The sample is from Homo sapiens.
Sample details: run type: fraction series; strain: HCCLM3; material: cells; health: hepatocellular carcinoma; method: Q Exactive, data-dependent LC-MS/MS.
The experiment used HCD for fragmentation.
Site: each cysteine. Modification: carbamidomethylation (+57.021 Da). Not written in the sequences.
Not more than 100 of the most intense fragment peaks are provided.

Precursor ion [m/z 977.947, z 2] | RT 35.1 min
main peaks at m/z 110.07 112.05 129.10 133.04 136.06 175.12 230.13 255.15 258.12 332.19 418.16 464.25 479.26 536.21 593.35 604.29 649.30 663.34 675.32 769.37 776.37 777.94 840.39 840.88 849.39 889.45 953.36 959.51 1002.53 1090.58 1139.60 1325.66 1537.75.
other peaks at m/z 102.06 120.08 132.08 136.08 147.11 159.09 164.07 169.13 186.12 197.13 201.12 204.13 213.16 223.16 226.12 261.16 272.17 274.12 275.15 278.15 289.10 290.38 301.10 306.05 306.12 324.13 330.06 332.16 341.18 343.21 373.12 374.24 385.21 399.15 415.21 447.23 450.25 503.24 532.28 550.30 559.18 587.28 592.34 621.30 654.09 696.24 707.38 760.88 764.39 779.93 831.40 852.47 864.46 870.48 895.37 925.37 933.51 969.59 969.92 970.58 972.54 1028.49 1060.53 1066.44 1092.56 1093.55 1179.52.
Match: AWCPDGEHILTATCAPR
Certainty: 0.99
Also possible: none in contention
PTMs: only the fixed ones; Formula: C83H127N25O26S2; Bonds covered: 13 of 16; Organism: Homo sapiens; Observed mass: 1953.879 Da
Fragment ions:
102.06  imm(E)
110.07  imm(H)
133.04  imm(C(cam))
159.09  imm(W)
175.12  y1
230.13  a2
255.15  y2-NH3
258.12  b2
272.17  y2
306.12  int(GEH-H2O)
324.13  int(GEH)
343.21  y3
373.12  int(CPD)
399.15  int(PDGE)
418.16  b3
503.24  y4
536.21  int(PDGEH)
604.29  y5
649.30  int(PDGEHI)
663.34  y12 2+
675.32  y6
760.88  y14-NH3 2+
769.37  y14 2+
776.37  y7
840.39  y15-H2O 2+
840.88  y15-NH3 2+
849.39  y15 2+
889.45  y8
925.37  a8
953.36  b8
1002.53  y9
1066.44  b9
1139.60  y10
1179.52  b10
1325.66  y12
1537.75  y14